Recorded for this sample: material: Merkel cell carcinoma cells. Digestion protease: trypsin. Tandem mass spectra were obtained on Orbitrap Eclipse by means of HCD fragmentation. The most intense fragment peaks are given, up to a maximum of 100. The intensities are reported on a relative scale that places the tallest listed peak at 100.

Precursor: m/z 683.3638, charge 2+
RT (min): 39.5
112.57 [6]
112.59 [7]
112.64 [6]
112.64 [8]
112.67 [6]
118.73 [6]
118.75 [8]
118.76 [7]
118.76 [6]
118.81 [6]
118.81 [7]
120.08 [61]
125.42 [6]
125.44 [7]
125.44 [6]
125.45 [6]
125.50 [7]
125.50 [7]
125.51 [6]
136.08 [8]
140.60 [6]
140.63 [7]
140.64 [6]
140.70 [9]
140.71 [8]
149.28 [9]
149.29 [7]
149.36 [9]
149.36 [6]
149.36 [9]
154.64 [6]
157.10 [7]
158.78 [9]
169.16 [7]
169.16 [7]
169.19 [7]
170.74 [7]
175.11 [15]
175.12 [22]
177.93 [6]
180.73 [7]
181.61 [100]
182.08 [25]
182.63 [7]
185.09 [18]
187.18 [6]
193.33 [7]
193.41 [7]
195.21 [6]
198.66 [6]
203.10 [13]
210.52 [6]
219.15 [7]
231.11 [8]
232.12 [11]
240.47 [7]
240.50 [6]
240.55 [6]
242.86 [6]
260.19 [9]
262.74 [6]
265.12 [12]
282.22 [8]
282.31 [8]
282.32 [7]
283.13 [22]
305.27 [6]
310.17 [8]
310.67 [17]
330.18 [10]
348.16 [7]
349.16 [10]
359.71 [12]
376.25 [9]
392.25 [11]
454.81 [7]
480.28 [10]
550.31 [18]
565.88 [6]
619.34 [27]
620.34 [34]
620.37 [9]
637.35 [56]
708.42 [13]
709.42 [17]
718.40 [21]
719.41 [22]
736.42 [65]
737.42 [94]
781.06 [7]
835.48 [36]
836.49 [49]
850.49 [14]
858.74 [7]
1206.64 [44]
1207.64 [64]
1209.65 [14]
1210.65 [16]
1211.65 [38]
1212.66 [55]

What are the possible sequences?
[TMTpro]-SSASVVFTTY (high, 99%)

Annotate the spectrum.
[(120.08, "imm F"), (136.08, "imm Y"), (182.08, "y1"), (265.12, "y2-H2O"), (283.13, "y2"), (392.25, "b1"), (550.31, "b3"), (619.34, "b4-H2O"), (637.35, "b4"), (708.42, "a5"), (718.40, "b5-H2O"), (736.42, "b5"), (835.48, "b6")]

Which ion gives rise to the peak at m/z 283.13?
Assignment for m/z 283.13: y2, i.e. the last 2 residues (TY), charge 1+.

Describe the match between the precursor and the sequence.
Calculated m/z: 683.3647; error: -1.3 ppm.